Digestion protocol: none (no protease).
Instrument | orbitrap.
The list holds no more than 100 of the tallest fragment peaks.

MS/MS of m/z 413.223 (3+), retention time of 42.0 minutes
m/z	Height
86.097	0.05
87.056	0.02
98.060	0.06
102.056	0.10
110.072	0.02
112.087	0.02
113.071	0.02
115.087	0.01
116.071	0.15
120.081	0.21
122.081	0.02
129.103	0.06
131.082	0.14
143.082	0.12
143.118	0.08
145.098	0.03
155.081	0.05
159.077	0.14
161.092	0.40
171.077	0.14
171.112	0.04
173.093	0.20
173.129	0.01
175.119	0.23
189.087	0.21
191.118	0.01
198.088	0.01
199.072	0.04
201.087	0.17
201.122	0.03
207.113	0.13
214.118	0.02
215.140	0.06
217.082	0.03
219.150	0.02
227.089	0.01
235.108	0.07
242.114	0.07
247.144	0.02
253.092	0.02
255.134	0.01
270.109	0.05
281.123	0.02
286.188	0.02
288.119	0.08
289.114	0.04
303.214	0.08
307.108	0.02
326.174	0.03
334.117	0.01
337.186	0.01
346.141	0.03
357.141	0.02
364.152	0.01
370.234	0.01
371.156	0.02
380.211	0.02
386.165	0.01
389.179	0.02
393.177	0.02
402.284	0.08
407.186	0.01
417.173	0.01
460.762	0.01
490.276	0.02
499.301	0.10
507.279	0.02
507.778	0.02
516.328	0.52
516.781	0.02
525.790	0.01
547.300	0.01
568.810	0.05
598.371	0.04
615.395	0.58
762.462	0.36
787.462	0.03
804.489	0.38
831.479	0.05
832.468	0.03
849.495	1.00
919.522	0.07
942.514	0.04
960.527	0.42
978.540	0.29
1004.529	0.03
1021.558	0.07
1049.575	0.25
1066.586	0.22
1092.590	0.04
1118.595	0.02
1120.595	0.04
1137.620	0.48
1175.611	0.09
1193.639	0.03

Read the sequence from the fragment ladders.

The precursor is at m/z 413.223, its charge is 3+, and its neutral mass is 1236.647 Da.

The y-ion series, read from the C-terminus, with a start of 19.018 (water plus a proton):
y1 175.119: +156.101 = R
y2 303.214: +128.095 = K
y3 402.284: +99.070 = V
y4 516.328: +114.044 = N
y5 615.395: +99.067 = V
y6 762.462: +147.067 = F
y7 849.495: +87.033 = S
y8 978.540: +129.045 = E
y9 1049.575: +71.035 = A
Delta mass, final y ion to intact peptide (MH+): 188.08 = a gap, perhaps G + M, or S + T

That gives {188.08}AESFVNVKR; these steps do not settle the rest.

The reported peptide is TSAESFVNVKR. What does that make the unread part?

TS weighs 188.080, for the gap of 188.08.
Its calculated mass is 1236.646 Da, and the precursor gives 1236.647.

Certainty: very strong, 99%
Annotated peaks:
849.495,y7
615.395,y5
516.328,y4
960.527,y8-H2O
161.092,a2
762.462,y6
978.540,y8
1049.575,y9
175.119,y1
189.087,b2
120.081,Imm-F
173.093,AE-CO internal
201.087,AE internal
171.077,b2-H2O
159.077,SA internal
131.082,SA-CO internal
207.113,SF-CO internal
102.056,Imm-E
499.301,y4-NH3
303.214,y2
288.119,SAE internal
402.284,y3
235.108,SF internal
242.114,b3-H2O
831.479,y7-H2O
270.109,SAE-H2O internal
568.810,y10++
199.072,ES-H2O internal
598.371,y5-NH3
832.468,y7-NH3
346.141,ESF-H2O internal
217.082,ES internal
219.150,FV-CO internal
214.118,VN internal
87.056,Imm-N
286.188,y2-NH3
371.156,b4-H2O
247.144,FV internal
516.781,y9-NH3++
1118.595,y10-H2O
112.087,Imm-R-NH3
364.152,ESF internal